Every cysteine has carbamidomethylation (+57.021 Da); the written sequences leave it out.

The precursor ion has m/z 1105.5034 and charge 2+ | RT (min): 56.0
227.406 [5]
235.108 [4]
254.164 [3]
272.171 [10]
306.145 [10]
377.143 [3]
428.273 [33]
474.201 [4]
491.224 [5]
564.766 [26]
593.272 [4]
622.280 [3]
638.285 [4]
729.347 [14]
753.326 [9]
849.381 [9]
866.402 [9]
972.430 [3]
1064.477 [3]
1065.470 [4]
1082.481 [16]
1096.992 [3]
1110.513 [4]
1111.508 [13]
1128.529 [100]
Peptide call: AYAANFDITDPETEEDRPR
Confidence: very strong, 99%
Molecular formula: C94H140N26O36
Calculated mass: 2208.9924 Da
Share of listed intensity explained: 94%
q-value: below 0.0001
Protein: Cytochrome c1 (petC, P13627)
Residues: 274-292
Taxon: Paracoccus denitrificans
Order not fixed by the main ion series: A1-Y2, A4-N5, P11-D16, P18-R19
What each peak is: 235.11 = b2; 272.17 = y2; 306.15 = b3; 377.14 = int NFD; 428.27 = y3; 474.20 = b5-NH3; 491.22 = b5; 564.77 = y9++; 622.28 = y10++; 638.29 = b6; 729.35 = y12++; 753.33 = b7; 849.38 = b8-NH3; 866.40 = b8; 1064.48 = b10-H2O; 1082.48 = b10; 1096.99 = precursor-NH3++; 1110.51 = y9-H2O; 1111.51 = y9-NH3; 1128.53 = y9

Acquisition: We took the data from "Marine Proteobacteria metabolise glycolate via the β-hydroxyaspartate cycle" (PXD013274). Sample species: Paracoccus denitrificans PD1222. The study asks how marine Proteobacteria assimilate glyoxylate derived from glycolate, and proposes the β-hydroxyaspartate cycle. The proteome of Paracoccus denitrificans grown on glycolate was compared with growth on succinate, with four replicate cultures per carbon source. The digest was prepared with trypsin. Source instrument: Q Exactive.